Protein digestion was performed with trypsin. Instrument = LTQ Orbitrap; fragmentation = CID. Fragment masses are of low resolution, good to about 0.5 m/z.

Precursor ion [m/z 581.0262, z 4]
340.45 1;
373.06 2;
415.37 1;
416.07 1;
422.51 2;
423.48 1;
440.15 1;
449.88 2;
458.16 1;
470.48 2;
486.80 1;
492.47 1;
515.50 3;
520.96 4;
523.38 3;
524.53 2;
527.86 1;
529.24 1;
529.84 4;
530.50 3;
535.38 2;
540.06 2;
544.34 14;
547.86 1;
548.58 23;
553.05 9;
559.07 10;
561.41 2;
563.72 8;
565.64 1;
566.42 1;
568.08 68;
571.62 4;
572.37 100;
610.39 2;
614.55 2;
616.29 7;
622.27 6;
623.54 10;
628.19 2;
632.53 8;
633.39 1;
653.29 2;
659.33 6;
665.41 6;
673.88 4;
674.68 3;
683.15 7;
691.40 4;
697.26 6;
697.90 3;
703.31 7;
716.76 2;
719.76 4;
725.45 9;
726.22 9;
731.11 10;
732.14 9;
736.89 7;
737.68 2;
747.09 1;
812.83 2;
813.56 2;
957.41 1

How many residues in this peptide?
20 residues.

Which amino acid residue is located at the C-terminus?
The residue is lysine (K).

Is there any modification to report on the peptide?
Yes. Present: acetylation on the N-terminus.

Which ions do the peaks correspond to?
568.08 is y10++, 632.53 is y11++ +E, 812.83 is b14++, 559.07 is y10-H2O++, 623.54 is y11-H2O++

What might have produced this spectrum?
(+42.01)-ATNEDQKQTESGRHQEVGHK
Confidence: firm

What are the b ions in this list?
b14.